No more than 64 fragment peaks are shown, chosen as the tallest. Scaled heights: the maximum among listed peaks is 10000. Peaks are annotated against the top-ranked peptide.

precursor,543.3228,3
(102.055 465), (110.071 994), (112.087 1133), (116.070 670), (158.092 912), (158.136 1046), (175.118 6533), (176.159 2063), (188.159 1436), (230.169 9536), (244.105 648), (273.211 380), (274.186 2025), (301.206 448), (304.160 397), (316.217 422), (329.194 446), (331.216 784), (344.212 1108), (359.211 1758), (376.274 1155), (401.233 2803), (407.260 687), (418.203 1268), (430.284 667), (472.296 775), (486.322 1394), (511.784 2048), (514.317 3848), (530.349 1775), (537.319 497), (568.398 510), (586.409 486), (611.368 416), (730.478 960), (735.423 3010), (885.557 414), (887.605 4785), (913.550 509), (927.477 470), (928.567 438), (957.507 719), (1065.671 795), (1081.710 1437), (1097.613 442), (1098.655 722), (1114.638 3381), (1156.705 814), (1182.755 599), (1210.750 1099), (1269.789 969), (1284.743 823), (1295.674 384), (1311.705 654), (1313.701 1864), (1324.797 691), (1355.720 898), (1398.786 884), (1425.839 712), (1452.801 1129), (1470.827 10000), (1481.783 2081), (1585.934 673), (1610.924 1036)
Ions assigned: y1 +R 175.118, y2 +E 304.160, y3 +N 418.203, y7 1114.638, y9 +GL 1284.743, b1 +[TMT6plex]-N 344.212, b2 +G 401.233, b3 +L 514.317, b4 +P 611.368, b6 +LK[TMT6plex] 1081.710, b7 +E 1210.750, b8 +N 1324.797, y1-NH3 158.092, y7-NH3 1097.613, a1 316.217, a3 486.322, a7 1182.755, precursor-H2O+++ 537.319, internal-PLK[TMT6plex] 568.398, immonium E 102.055, immonium R-NH3 112.087, intact tag 230.169
Hits:
- [TMT6plex]-NGLPLK[TMT6plex]ENER (prob. 99%)
Modifications: a TMT 6/10/11-plex tag on the N-terminus and a TMT 6/10/11-plex tag on K6; Formula: C65[13C]8H124N18[15N]2O21; Cleavages seen: 8 of 9; Source protein: Ig-like domain-containing protein (NEMVEDRAFT_v1g80763, A7RGM1); Species: Nematostella vectensis; Neutral mass: 1626.947 Da; Residues the ladder does not order: L5-K6

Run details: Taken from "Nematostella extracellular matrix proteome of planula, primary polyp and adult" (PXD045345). Origin (species): Nematostella vectensis. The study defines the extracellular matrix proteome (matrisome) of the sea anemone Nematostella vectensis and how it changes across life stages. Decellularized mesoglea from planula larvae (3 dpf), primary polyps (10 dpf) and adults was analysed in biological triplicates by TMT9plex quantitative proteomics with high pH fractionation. The proteins underwent trypsin digestion. The measurements were made on Q Exactive.